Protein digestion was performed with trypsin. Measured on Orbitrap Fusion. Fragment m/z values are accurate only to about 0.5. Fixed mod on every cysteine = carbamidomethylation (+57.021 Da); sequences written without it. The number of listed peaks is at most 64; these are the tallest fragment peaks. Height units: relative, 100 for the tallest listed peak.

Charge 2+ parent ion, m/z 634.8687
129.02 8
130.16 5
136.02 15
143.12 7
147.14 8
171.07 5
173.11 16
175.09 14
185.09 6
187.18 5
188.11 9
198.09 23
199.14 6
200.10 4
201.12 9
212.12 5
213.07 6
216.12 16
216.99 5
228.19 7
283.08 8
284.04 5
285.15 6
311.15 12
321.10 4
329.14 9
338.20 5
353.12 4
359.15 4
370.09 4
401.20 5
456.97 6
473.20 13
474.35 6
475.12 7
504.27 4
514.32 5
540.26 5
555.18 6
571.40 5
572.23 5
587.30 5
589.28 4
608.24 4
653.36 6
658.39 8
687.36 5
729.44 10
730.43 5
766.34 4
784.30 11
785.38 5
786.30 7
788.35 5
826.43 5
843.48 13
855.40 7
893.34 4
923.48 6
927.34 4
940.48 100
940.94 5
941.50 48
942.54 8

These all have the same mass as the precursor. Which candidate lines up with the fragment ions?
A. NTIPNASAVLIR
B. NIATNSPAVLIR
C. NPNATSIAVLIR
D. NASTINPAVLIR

Which one? A, NTIPNASAVLIR.

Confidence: 99%
Peak annotations:
  940.48 y9
  198.09 b2-H2O
  216.12 b2
  175.09 y1
  843.48 y8
  311.15 b3-H2O
  729.44 y7
  188.11 a2
  329.14 b3
  658.39 y6
  923.48 y9-NH3
  730.43 y7 13C
  401.20 y3
  826.43 y8-NH3
  571.40 y5
  540.26 b5